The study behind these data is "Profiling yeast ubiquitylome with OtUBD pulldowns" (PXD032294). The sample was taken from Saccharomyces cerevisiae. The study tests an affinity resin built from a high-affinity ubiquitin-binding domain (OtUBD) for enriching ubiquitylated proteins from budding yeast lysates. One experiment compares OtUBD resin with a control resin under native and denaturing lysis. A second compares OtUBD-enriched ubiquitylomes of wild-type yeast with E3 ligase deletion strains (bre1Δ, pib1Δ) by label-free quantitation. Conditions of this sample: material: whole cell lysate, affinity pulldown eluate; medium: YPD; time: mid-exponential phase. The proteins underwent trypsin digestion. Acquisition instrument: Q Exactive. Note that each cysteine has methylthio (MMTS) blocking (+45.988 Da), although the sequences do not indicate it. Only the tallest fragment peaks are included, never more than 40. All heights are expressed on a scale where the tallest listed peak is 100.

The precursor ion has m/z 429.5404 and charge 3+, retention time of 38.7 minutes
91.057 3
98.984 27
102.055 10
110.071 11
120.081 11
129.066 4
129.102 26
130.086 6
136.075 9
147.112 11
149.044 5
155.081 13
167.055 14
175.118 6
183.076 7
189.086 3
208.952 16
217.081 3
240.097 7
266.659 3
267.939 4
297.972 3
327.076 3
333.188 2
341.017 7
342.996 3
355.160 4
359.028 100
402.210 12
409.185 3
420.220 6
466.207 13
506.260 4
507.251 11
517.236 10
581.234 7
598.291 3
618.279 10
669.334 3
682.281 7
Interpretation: TEKFVTDGSM(ox)R
Chance of being right: 0.50
Lower-ranked matches: TKEFVTDGSM(ox)R, 0.40
More than one sequence is compatible with the scan.
Neutral mass: 1285.599 Da
Fragment ions (best match): 102.055 imm E, 120.081 imm F, 175.118 y1, 402.210 y4-CH4SO, 409.185 y3, 466.207 y4, 506.260 b4, 517.236 y5-CH4SO, 581.234 y5, 618.279 y6-CH4SO, 682.281 y6